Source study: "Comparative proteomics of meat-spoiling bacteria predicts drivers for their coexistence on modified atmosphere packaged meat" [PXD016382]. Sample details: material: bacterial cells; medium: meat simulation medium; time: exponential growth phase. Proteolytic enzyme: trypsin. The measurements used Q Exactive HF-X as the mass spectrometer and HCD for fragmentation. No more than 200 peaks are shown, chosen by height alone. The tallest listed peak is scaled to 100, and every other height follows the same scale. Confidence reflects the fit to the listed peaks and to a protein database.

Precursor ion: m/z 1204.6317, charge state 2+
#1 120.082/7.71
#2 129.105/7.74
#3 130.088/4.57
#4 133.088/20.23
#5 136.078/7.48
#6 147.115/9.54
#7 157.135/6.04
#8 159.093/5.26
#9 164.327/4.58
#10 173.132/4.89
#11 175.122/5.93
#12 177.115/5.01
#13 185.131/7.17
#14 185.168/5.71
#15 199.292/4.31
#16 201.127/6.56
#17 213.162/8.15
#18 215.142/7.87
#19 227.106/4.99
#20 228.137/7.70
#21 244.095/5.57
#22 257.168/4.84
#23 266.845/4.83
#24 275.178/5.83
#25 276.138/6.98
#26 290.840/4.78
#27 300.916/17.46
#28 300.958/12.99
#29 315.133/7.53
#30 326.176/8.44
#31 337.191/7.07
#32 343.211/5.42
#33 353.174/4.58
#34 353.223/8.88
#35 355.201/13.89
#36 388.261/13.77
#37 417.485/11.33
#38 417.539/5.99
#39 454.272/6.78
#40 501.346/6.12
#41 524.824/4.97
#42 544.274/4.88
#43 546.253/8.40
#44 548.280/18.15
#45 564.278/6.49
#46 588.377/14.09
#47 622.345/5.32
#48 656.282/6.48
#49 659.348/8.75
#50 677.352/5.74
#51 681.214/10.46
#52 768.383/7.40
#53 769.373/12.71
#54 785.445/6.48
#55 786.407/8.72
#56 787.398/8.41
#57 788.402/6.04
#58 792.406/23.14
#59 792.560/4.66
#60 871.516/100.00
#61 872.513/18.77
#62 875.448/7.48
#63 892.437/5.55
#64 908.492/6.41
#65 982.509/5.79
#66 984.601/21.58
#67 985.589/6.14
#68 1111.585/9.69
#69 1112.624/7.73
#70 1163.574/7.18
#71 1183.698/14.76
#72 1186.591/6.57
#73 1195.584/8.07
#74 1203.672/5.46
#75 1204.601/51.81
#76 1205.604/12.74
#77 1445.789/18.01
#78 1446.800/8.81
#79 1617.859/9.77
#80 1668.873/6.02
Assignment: AITSVDGM(+15.99)TADFAQLPWSLLQK [fairly high, 90%]
Modifications: oxidation on M8; Theoretical neutral mass: 2407.2093 Da; Matched intensity: 36%; Bond coverage: 10 of 21; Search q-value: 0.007; Order not shown by the fragments: A1-I2, T3-A10, D11-F12, A13-Q14, P16-W17
Fragment assignments:
120.082 immonium F
129.105 y1-H2O
130.088 y1-NH3
147.115 y1
157.135 a2
159.093 immonium W
185.131 b2
275.178 y2
355.201 b4-H2O
388.261 y3
454.272 b5-H2O
501.346 y4
588.377 y5
871.516 y7
872.513 y7 13C
984.601 y8
1183.698 y10
1445.789 y12
1446.800 y12 13C